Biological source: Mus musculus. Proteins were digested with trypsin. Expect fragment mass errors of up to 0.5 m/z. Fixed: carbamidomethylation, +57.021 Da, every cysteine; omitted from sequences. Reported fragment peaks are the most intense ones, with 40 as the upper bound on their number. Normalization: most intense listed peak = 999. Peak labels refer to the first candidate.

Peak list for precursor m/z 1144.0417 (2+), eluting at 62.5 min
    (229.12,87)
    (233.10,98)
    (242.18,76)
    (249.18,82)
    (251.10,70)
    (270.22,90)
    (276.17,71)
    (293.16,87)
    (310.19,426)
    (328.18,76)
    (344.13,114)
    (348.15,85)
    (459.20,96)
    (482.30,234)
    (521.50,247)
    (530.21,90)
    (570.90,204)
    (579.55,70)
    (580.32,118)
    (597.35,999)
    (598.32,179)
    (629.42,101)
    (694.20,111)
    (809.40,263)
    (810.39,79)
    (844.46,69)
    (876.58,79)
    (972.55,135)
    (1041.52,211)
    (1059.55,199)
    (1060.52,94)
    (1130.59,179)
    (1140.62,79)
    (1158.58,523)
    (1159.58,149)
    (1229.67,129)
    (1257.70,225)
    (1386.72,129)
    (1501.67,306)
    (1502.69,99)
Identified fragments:
242.18  a2
270.22  b2
293.16  y2-NH3
310.19  y2
482.30  b4
530.21  b9^2
580.32  b5-NH3
597.35  b5
598.32  b5 iso1
629.42  b11^2
694.20  b6 or b12^2
809.40  b7
810.39  b7 iso1
876.58  b15^2
972.55  b8
1041.52  b9-H2O
1059.55  b9
1060.52  b9 iso1
1130.59  a10
1140.62  b10-H2O
1158.58  b10
1159.58  b10 iso1
1229.67  a11
1257.70  b11
1386.72  b12
1501.67  b13
1502.69  b13 iso1
Match: RIPDDPDYSVVEDYSLLYQ
Probability correct: 0.99
Modifications: none
Backbone bonds with an ion: 12 of 18
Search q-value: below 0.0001
Observed mass: 2286.069 Da
Order not shown by the fragments: R1-I2, P3-D4, P6-D7, Y14-S15, Y18-Q19